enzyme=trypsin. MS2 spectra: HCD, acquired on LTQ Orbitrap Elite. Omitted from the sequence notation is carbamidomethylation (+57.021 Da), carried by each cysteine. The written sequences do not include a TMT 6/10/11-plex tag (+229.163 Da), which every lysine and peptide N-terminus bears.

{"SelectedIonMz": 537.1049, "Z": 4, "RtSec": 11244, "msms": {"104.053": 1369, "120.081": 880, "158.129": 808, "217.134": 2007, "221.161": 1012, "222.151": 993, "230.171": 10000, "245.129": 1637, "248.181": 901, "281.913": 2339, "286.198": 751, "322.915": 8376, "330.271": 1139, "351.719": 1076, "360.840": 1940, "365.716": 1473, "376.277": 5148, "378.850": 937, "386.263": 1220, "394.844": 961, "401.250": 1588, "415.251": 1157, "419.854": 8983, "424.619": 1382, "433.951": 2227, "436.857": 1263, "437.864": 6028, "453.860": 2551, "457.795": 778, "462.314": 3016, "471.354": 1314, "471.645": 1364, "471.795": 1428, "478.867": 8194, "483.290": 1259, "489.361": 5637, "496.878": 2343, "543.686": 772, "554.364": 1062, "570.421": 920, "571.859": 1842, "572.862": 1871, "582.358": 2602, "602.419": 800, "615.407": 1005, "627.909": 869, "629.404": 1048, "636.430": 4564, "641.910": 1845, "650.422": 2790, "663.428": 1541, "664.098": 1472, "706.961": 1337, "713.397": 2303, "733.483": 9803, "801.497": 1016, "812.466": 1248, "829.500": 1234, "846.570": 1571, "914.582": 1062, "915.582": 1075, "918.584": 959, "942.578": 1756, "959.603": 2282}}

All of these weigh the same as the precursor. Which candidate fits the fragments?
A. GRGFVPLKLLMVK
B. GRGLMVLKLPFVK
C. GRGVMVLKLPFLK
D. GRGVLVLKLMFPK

Answer: C
Matches among the b and y ions: 2 for A, 2 for B, 16 for C and 2 for D.

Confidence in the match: 0.99
Ion assignments: 104.053 imm. M, 120.081 imm. F, 222.151 b2^2+, 230.171 whole tag, 365.716 b5^2+, 376.277 y1, 415.251 b6^2+, 433.951 b8^3+, 471.354 y2-H2O, 471.645 b9^3+, 471.795 b7^2+, 483.290 b3-NH3, 489.361 y2, 570.421 internal VLK, 582.358 b4-NH3, 602.419 y6^2+, 636.430 y3, 641.910 b8-NH3^2+, 650.422 b8^2+, 706.961 b9^2+, 713.397 b5-NH3, 733.483 y4, 801.497 a6, 812.466 b6-NH3, 829.500 b6, 846.570 y5, 914.582 a7, 915.582 a7 isotope, 942.578 b7